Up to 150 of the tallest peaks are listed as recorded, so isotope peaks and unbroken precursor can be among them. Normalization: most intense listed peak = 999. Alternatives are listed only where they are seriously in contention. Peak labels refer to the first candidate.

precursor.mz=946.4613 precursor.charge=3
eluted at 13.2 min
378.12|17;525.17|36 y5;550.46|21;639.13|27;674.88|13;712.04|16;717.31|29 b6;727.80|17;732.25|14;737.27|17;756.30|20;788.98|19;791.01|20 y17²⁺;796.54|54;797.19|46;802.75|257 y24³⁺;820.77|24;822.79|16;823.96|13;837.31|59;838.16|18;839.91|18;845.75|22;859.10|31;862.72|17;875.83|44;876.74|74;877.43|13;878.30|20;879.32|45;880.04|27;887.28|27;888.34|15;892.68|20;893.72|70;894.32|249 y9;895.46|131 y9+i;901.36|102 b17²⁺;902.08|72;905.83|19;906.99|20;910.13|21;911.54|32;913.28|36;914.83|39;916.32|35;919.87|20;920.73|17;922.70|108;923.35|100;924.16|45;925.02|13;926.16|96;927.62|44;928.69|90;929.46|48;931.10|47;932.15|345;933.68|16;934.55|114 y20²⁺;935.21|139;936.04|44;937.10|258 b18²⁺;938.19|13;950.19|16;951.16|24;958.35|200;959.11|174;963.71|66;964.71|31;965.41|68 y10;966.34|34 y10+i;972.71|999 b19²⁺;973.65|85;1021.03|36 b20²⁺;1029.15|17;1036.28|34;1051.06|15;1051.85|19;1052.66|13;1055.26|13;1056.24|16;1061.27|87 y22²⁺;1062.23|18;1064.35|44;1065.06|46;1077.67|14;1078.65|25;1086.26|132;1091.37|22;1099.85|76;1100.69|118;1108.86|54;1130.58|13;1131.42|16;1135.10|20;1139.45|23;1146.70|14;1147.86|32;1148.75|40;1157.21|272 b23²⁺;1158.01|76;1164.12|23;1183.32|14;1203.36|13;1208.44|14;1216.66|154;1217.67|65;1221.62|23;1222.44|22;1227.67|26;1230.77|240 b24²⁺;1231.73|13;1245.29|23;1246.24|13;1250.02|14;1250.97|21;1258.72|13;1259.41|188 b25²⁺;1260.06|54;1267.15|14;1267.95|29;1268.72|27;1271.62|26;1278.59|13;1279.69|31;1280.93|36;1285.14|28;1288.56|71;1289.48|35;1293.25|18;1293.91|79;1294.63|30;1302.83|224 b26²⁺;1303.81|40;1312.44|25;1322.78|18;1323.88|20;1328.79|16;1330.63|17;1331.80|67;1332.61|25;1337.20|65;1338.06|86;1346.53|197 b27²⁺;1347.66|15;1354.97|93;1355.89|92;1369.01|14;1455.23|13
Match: TTTEQRPRETGAGSSNQAAPSANFGSSK
Confidence in the match: 0.99
Mods: none
Precursor mass error: +10.0 ppm
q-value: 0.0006
Source protein: Single-stranded DNA-binding protein (C8U37_11359, A0A2T5IIM9)
Position in protein: 107-134
Order not shown by the fragments: T1-E4, Q5-R6, P7-R8, E9-G11, A12-Q17, S21-N23

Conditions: The sample comes from Trichococcus patagoniensis. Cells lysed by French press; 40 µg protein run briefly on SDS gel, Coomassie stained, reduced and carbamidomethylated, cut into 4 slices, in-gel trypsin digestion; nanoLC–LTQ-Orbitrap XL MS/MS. Conditions of this sample: strain: DSM 18806T; material: cells; treatment: growth at 0 °C; extract: French press lysate, in-gel tryptic digest; fraction: gel slice d. Enzyme used for proteolysis: trypsin. Fragmentation | CID. Fragments were measured at unit resolution, so match them within 0.5 m/z.